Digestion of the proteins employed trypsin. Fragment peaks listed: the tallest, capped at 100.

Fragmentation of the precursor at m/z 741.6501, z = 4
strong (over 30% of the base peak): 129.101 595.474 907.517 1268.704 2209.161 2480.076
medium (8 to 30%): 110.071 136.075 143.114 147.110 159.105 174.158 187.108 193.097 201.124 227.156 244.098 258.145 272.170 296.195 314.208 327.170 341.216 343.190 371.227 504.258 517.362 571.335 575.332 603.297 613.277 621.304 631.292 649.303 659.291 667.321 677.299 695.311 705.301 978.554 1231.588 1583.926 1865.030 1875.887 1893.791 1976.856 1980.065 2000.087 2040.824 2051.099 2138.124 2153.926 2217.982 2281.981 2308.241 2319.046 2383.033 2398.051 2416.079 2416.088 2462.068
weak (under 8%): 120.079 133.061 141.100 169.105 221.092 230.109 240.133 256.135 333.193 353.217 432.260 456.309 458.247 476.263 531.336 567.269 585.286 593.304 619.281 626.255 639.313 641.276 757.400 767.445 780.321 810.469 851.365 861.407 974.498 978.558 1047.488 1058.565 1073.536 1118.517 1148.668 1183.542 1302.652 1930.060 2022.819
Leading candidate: LLSVDQVASAN[Deamidated]SGHPGAPLGLAPAAHVVWK
Confidence: 75%
Other candidates: LLSVDQVASANSGHPGAPLGLAPAAHVVWK at M+1 (10%); LLSVDQ[Deamidated]VASANSGHPGAPLGLAPAAHVVWK (5%)
Observed mass: 2962.571 Da
Marked peaks under the best match: 333.193 is y2, 432.260 is y3, 531.336 is y4, 810.469 is y7, 907.517 is y8, 978.554 is y9, 1148.668 is y11, 1583.926 is y16, 1865.030 is y19, 1980.065 is y20, 2051.099 is y21, 2138.124 is y22, 2209.161 is y23, 2308.241 is y24, 314.208 is b3, 296.195 is b3-H2O, 258.145 is int. VAS, 476.263 is int. PAAHV, 575.332 is int. PAAHVV, 110.071 is imm(H)